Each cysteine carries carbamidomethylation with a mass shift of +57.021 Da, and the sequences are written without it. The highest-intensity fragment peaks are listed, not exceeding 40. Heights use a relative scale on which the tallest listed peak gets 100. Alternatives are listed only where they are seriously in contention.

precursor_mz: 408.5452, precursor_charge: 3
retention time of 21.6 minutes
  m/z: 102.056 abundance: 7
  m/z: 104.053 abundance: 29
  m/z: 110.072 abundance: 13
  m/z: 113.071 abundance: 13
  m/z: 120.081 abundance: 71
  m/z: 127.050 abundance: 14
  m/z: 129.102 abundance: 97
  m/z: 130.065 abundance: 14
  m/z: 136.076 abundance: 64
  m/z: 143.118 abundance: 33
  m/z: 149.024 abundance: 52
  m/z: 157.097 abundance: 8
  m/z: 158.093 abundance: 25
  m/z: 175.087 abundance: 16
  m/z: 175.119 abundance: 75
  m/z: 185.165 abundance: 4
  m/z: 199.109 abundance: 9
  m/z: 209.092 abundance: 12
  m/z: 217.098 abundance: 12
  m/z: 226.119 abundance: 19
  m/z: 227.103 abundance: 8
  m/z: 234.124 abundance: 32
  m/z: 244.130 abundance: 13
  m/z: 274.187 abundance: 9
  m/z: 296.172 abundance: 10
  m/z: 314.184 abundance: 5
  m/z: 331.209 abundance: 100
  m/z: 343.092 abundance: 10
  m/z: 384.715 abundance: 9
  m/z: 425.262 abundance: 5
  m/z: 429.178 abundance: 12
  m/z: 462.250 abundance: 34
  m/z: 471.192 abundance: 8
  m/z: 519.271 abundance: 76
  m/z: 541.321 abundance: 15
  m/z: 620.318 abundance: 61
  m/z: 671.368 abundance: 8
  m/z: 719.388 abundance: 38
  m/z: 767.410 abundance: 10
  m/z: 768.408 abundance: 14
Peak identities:
ion	m/z
y1	175.119
y2	274.187
y3	331.209
y4	462.250
y5	519.271
y6	620.318
y7	719.388
y1-NH3	158.093
y3-NH3	314.184
a2	234.124
int GV-CO	129.102
int GV	157.097
int DK	244.130
immonium M	104.053
immonium F	120.081
Matches:
#1 NFDKVTGMGVR - 99%
Formula: C52H86N16O16S; Precursor mass error: +0.8 ppm; Taxon: Homo sapiens; Measured neutral mass: 1222.614 Da

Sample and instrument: Material from Homo sapiens was analysed. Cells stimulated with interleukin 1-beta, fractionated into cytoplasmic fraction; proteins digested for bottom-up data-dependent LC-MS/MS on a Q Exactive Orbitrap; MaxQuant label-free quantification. Sample conditions: strain: HUVEC (primary human umbilical vein endothelial cells); material: endothelial cells; treatment: interleukin 1-beta; extract: cytoplasmic fraction; method: Q Exactive, data-dependent acquisition, label-free. Proteins were proteolysed with trypsin. Precursors were fragmented using HCD.